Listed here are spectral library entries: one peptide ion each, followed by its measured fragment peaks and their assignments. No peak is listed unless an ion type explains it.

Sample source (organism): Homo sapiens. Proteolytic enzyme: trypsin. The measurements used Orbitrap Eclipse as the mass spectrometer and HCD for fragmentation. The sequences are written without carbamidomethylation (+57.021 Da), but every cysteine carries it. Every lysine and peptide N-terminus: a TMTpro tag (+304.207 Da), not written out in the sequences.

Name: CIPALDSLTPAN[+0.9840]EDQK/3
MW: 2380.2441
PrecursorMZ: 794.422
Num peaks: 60
141.102 14 int PA-CO
169.097 15 int PA
171.112 2 int TP-CO
173.128 4 int SL-CO
181.097 2 int TP-H2O
199.107 4 int TP
201.123 3 int SL
203.066 5 int DS
215.139 5 int LT
217.081 5 int N[+0.9840]E-CO
229.118 3 int LD
245.076 4 int N[+0.9840]E
270.144 4 int TPA
282.181 6 int IPA
284.124 9 int PAN[+0.9840]
284.160 2 int SLT-H2O
298.139 8 int LDS-H2O
302.171 4 int SLT
305.214 18 cleaved tag
316.114 2 int AN[+0.9840]E
316.150 4 int LDS
360.103 3 int N[+0.9840]ED
385.171 3 int TPAN[+0.9840]
397.208 22 int PALD
413.166 5 int PAN[+0.9840]E
417.198 3 int DSLT
431.141 2 int AN[+0.9840]ED
437.250 8 a1+
451.320 36 y1+
465.245 67 b1+
484.240 3 int PALDS
505.260 3 y6++
528.194 4 int PAN[+0.9840]ED
550.334 22 a2+
553.786 11 y7++
561.368 3 y2-H2O+
562.352 10 y2-NH3+
578.329 100 b2+
579.378 21 y2+
675.382 3 b3+
677.377 2 y3-NH3+
694.405 19 y3+
718.423 7 a4+
746.418 56 b4+
805.434 2 y4-H2O+
823.447 12 y4+
831.509 4 a5+
859.502 9 b5+
921.448 2 y5-NH3+
938.474 20 y5+
974.529 16 b6+
1009.510 6 y6+
1033.565 2 a7+
1043.550 19 b7-H2O+
1061.560 13 b7+
1088.549 2 y7-H2O+
1106.563 23 y7+
1156.635 3 b8-H2O+
1174.644 3 b8+
1207.612 3 y8+
Confidence: 0.99

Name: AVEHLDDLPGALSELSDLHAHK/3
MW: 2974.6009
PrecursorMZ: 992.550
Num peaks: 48
110.071 90 imm(H)
155.081 13 int PG
181.108 8 int HA-CO
209.103 13 int HA
223.155 8 int HL-CO
226.118 31 int PGA
249.098 9 int EH-H2O
251.150 20 int HL
267.108 13 int EH
305.214 41 cleaved tag
322.187 9 int LHA
330.211 6 y3++
339.202 13 int LPGA
344.144 5 int LDD
348.256 17 a1+
366.177 16 int VEH
371.214 58 b4++
376.251 54 b1+
398.741 6 y4++
427.756 11 b5++
447.325 8 a2+
451.319 60 y1+
453.208 6 int SDLH
475.319 32 b2+
481.203 12 int HLDD
485.269 26 b6++
533.778 9 b7-H2O++
542.783 100 b7++
555.276 7 int PGALSE
570.367 6 y2-H2O+
576.366 14 a3+
588.378 57 y2+
599.325 17 b8++
604.362 91 b3+
659.415 41 y3+
676.360 11 b10++
711.880 12 b11++
713.425 15 a4+
741.420 31 b4+
796.474 18 y4+
854.505 10 b5+
876.459 7 b14++
909.558 11 y5+
969.529 14 b6+
1084.556 45 b7+
1111.616 6 y7+
1169.643 8 a8+
1197.642 13 b8+
Confidence: 0.90

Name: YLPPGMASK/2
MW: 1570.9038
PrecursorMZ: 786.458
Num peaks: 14
136.075 6 imm(Y)
305.213 27 cleaved tag
440.282 28 a1+
451.318 15 y1+
468.276 97 b1+
496.280 41 y7++
538.350 25 y2+
553.366 15 a2+
581.360 62 b2+
609.387 14 y3+
797.447 11 y5+
894.500 37 y6+
991.553 100 y7+
1104.637 14 y8+
Confidence: 0.99

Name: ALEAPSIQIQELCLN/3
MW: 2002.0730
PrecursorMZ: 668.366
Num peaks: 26
229.118 6 y2-NH3+
246.144 12 y2+
280.165 8 int PSI-H2O
298.175 4 int PSI
305.214 15 cleaved tag
348.256 6 a1+
353.182 10 int IQE-H2O
370.208 5 int QIQ
371.192 16 int IQE
376.251 24 b1+
406.175 6 y3+
426.234 19 int PSIQ
489.335 26 b2+
539.317 7 int PSIQI
590.383 5 a3+
618.377 70 b3+
661.420 4 a4+
689.414 100 b4+
845.501 4 a6+
855.487 26 b6-H2O+
873.498 28 b6+
958.588 7 a7+
968.573 8 b7-H2O+
986.582 17 b7+
1114.641 19 b8+
1227.721 5 b9+
Confidence: 0.99

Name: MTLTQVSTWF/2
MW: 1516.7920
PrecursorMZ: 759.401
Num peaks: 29
120.080 8 imm(F)
159.091 100 imm(W)
212.102 7 int TQ-H2O
230.113 10 int TQ
260.138 12 int TW-CO
270.122 3 int TW-H2O
288.133 11 int TW
305.213 10 cleaved tag
352.164 9 y2+
408.258 3 a1+
436.253 26 b1+
509.305 2 a2+
519.290 7 b2-H2O+
537.301 43 b2+
622.387 9 a3+
632.373 6 b3-H2O+
650.384 56 b3+
723.437 4 a4+
733.421 22 b4-H2O+
751.431 41 b4+
851.495 9 a5+
861.478 19 b5-H2O+
879.489 57 b5+
950.561 4 a6+
978.556 27 b6+
1047.578 11 b7-H2O+
1065.588 9 b7+
1148.625 13 b8-H2O+
1166.633 5 b8+
Confidence: 0.99